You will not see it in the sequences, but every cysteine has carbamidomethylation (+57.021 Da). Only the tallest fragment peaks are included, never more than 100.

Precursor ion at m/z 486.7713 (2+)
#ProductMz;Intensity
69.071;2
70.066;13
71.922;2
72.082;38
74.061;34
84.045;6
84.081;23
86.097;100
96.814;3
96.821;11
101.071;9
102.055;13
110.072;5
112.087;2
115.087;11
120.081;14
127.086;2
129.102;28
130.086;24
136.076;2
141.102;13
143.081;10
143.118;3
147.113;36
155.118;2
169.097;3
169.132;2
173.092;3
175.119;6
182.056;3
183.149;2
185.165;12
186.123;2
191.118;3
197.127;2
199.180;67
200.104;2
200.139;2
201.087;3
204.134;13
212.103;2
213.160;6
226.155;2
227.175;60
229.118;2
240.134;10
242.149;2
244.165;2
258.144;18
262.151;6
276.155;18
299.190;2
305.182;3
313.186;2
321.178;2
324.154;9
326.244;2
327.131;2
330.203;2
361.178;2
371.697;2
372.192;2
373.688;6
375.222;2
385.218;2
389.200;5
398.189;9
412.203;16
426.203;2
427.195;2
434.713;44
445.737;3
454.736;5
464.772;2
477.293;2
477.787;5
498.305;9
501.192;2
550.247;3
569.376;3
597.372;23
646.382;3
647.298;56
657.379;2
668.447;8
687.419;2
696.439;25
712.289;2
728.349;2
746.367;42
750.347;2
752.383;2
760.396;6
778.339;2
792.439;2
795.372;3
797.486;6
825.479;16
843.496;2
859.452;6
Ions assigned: y1 at 147.113, y3 at 321.178, y5 at 550.247, y6 at 647.298, y6++ at 324.154, y7 at 746.367, y7++ at 373.688, y8 at 859.452, b2 at 227.175, b3 at 326.244, y1-H2O at 129.102, y1-NH3 at 130.086, a2 at 199.180, internal-VP-CO at 169.132, internal-IV-CO at 185.165, internal-VP at 197.127, internal-PN at 212.103, internal-IV at 213.160, internal-PND at 327.131, internal-PNDSS at 501.192, imm(P) at 70.066, imm(V) at 72.082, imm(K-NH3) at 84.081, imm(L/I) at 86.097
Potential peptides:
* IIVPNDSSK: almost certain
Modifications: none | Theoretical neutral mass: 971.5288 Da | Intensity explained: 53% | Residues whose order the peaks leave open: N5-D6

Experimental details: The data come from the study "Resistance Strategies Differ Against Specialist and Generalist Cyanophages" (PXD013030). Experimental condition: organism: Synechococcus; treatment: uninfected. Proteins were cut into peptides with trypsin. Instrument: Q Exactive; fragmentation: HCD.